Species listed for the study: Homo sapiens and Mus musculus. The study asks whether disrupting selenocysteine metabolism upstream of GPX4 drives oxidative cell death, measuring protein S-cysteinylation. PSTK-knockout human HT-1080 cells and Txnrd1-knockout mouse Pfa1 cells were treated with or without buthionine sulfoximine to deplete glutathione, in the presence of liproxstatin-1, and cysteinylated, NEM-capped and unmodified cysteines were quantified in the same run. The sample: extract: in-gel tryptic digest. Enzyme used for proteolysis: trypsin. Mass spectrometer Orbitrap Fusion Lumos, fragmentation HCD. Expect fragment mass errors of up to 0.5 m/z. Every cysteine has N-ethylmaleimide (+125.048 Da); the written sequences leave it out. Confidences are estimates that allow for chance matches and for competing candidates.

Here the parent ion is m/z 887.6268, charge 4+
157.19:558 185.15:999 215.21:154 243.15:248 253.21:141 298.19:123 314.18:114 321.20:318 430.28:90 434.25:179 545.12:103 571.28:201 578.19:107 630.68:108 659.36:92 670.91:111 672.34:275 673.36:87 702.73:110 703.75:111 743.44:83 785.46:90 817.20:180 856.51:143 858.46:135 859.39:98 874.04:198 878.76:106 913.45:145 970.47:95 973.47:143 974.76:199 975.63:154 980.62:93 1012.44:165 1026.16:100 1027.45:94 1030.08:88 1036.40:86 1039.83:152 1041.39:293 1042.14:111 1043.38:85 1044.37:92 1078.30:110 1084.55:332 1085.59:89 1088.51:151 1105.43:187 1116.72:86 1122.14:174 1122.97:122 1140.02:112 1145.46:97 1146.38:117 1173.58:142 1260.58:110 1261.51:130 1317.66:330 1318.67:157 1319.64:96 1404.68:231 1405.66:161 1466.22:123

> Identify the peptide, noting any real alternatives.
IALESEGRPEEQMESDNCSGGDDDWTHLSSK (confident, 99%)

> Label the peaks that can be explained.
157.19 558 a2
185.15 999 b2
215.21 154 unassigned
243.15 248 unassigned
253.21 141 unassigned
298.19 123 b3
314.18 114 unassigned
321.20 318 y3
430.28 90 unassigned
434.25 179 y4
545.12 103 unassigned
571.28 201 y5
578.19 107 unassigned
630.68 108 unassigned
659.36 92 y12++
670.91 111 unassigned
672.34 275 y6 or a7
673.36 87 unassigned
702.73 110 unassigned
703.75 111 unassigned
743.44 83 unassigned
785.46 90 unassigned
817.20 180 unassigned
856.51 143 b8
858.46 135 y7
859.39 98 unassigned
874.04 198 y15++
878.76 106 unassigned
913.45 145 unassigned
970.47 95 unassigned
973.47 143 y8
974.76 199 y17++
975.63 154 unassigned
980.62 93 unassigned
1012.44 165 y26+++
1026.16 100 unassigned
1027.45 94 unassigned
1030.08 88 unassigned
1036.40 86 unassigned
1039.83 152 unassigned
1041.39 293 y27+++
1042.14 111 unassigned
1043.38 85 unassigned
1044.37 92 unassigned
1078.30 110 unassigned
1084.55 332 y28+++
1085.59 89 unassigned
1088.51 151 y9
1105.43 187 unassigned
1116.72 86 unassigned
1122.14 174 y29+++
1122.97 122 unassigned
1140.02 112 unassigned
1145.46 97 unassigned
1146.38 117 unassigned
1173.58 142 unassigned
1260.58 110 y11
1261.51 130 unassigned
1317.66 330 y12
1318.67 157 y12 isotope
1319.64 96 unassigned
1404.68 231 y13
1405.66 161 y13 isotope
1466.22 123 unassigned

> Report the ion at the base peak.
m/z 185.15 corresponds to b2, i.e. the first 2 residues (IA), charge 1+.